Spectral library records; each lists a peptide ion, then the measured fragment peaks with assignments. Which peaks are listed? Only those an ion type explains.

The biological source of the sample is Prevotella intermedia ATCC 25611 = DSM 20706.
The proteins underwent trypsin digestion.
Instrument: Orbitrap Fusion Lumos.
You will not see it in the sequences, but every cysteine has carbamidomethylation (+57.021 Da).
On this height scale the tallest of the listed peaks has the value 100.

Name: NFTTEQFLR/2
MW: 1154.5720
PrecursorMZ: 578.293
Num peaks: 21
86.096 22 Imm-L/I
120.080 34 Imm-F
158.092 3 y1-NH3
175.119 24 y1
221.128 3 internal FT-CO
234.123 72 a2
245.092 7 b2-NH3
249.123 3 internal FT
262.118 19 b2
271.176 3 y2-NH3
288.203 7 y2
346.139 4 b3-NH3
363.166 5 b3
435.271 7 y3
563.329 20 y4
674.358 3 y5-H2O
692.371 19 y5
793.419 46 y6
876.455 6 y7-H2O
894.466 100 y7
1041.536 3 y8
Estimated confidence: near certain